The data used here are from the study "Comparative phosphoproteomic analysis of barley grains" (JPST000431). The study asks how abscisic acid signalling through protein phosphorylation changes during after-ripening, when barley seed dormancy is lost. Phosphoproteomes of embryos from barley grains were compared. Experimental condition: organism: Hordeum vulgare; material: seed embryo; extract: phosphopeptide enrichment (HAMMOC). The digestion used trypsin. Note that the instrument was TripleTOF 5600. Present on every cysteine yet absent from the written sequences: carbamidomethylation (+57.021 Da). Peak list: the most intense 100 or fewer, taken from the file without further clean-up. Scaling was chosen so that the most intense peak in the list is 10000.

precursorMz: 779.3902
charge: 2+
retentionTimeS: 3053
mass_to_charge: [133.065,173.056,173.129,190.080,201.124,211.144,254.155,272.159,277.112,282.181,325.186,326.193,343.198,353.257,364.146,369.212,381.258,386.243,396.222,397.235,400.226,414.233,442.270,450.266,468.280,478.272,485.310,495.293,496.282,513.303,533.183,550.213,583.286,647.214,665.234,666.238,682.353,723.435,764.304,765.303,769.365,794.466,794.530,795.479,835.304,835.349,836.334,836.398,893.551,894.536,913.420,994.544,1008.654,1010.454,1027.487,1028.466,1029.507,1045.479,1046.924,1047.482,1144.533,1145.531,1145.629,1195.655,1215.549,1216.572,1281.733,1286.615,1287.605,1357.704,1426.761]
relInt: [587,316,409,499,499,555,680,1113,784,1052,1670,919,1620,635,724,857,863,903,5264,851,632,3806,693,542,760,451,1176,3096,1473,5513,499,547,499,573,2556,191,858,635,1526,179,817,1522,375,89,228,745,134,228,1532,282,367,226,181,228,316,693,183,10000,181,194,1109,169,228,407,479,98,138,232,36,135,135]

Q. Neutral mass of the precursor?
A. The value is 1556.766 Da, the product of (m/z − 1.00728) and 2.

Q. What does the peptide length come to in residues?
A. 17 amino acid residues.

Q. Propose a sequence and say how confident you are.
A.
  SLAAAVPLAVDGESSGN (firm, 99%)

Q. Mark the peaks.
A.
| m/z | ion |
|---|---|
| 173.06 | y2-NH3 |
| 173.13 | a2 |
| 190.08 | y2 |
| 201.12 | b2 |
| 211.14 | int(PL) |
| 272.16 | b3 |
| 277.11 | y3 |
| 282.18 | int(PLA) |
| 325.19 | b4-H2O |
| 343.20 | b4 |
| 364.15 | y4 |
| 396.22 | b5-H2O |
| 414.23 | b5 |
| 485.31 | a6 |
| 495.29 | b6-H2O |
| 513.30 | b6 |
| 533.18 | y6-NH3 |
| 550.21 | y6 |
| 647.21 | y7-H2O |
| 665.23 | y7 |
| 666.24 | y7 iso1 |
| 723.44 | b8 |
| 764.30 | y8 |
| 765.30 | y8 iso1 |
| 794.47 | b9 |
| 835.35 | y9 |
| 893.55 | b10 |
| 1027.49 | y11-H2O |
| 1028.47 | y11-NH3 |
| 1045.48 | y11 |
| 1144.53 | y12 |
| 1145.53 | y12 iso1 |
| 1286.62 | y14 |

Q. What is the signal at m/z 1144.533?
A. At m/z 1144.533: y12, corresponding to the last 12 residues (VPLAVDGESSGN), charge 1+.

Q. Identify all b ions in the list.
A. b2, b3, b4, b5, b6, b8, b9 and b10.

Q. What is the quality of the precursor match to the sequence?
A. Calculation gives m/z 779.3914, hence an error of -1.5 ppm.

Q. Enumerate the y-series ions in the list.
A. y2, y3, y4, y6, y7, y8, y9, y11, y12 and y14.